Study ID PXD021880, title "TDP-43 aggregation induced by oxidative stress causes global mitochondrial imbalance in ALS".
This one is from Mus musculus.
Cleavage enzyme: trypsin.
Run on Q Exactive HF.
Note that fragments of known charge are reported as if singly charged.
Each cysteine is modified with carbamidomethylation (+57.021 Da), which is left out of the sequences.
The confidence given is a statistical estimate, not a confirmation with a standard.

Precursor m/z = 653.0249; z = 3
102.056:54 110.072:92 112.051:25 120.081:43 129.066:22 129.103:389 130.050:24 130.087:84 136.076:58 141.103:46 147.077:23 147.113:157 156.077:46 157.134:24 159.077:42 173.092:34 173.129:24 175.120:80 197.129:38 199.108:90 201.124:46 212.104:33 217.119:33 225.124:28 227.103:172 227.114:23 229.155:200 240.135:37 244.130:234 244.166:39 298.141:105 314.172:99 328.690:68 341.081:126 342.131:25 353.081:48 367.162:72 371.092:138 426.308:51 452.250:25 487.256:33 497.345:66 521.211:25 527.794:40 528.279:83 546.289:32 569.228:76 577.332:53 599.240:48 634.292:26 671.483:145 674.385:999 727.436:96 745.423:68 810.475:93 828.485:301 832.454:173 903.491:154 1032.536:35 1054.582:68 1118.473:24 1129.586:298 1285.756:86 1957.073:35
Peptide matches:
* KALLATETPEASAPGTSGKK	very high
Mods: none
Calculated mass: 1956.0528 Da
Explained intensity: 63%
Bond coverage: 11 of 19
Protein match: Ribosomal L1 domain-containing protein 1 (Rsl1d1, Q8BVY0)
Marked peaks:
102.056,imm(E)
129.103,y1-H2O+
130.087,y1-NH3+
147.113,y1+
159.077,int(AS)
173.092,int(AT)
199.108,int(TP)
227.103,int(PE)
298.141,int(PEA)
328.690,y7-H2O++
426.308,b4+
452.250,y10++
497.345,b5+
527.794,b10++
528.279,int(PGTSGK)
577.332,y6+
674.385,y7+
727.436,b7+
745.423,y8+
810.475,b8-H2O+
828.485,b8+
832.454,y9+
903.491,y10+
1032.536,y11+
1054.582,b10+
1129.586,y12+
1957.073,precursor+